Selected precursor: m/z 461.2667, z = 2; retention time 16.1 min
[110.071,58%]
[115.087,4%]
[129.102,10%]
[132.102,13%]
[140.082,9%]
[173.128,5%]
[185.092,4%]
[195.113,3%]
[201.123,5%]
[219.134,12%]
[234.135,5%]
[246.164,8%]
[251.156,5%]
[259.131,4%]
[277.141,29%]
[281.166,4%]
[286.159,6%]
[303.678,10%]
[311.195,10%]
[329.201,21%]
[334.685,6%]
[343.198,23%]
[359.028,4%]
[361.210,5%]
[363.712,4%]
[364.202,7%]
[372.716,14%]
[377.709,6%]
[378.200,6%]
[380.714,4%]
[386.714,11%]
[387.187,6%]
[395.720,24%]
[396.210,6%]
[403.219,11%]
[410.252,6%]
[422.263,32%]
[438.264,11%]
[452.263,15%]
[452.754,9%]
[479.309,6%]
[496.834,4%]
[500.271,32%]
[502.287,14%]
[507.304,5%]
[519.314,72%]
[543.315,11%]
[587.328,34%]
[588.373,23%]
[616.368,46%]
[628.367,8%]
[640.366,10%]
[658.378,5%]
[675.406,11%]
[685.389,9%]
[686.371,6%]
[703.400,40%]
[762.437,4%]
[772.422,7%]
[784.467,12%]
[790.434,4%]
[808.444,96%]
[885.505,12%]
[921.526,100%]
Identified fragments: 921.526 (precursor) | 519.314 (b_4) | 110.071 (imm H) | 616.368 (b_5) | 703.400 (b_6) | 422.263 (b_3) | 500.271 (y_5) | 277.141 (b_2-NH3) | 395.720 (b_7^2+) | 343.198 (b_6-H2O^2+) | 588.373 (a_5) | 452.263 (precursor-H2O^2+) | 502.287 (b_4-NH3) | 132.102 (y_1) | 784.467 (y_7) | 219.134 (y_2) | 675.406 (a_6) | 386.714 (b_7-H2O^2+) | 403.219 (y_4) | 452.754 (precursor-NH3^2+) | 685.389 (b_6-H2O) | 628.367 (y_6) | 772.422 (b_7-H2O) | 686.371 (b_6-NH3) | 479.309 (internal RKPP) | 251.156 (b_4-H2O^2+) | 201.123 (y_2-H2O) | 790.434 (b_7) | 185.092 (internal PS) | 762.437 (a_7) | 195.113 (internal PP)
Rank 1: HRKPPSSL [99%]
Molecular formula: C40H68N14O11
Precursor mass error: -0.4 ppm
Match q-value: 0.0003
Protein's organism: Homo sapiens
Residues whose order the peaks leave open: none

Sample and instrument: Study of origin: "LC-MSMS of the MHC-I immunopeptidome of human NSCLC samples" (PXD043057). The sample is from Homo sapiens. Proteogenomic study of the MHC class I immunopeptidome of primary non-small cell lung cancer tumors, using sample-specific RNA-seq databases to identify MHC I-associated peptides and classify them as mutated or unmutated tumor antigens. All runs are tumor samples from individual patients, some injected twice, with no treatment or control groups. The sample: material: lung tumor tissue; clinical group: non-small cell lung carcinoma; extract: MHC class I immunoprecipitation (W6/32), eluted peptides. Peptides analyzed as is, no protease digest. MS used: orbitrap.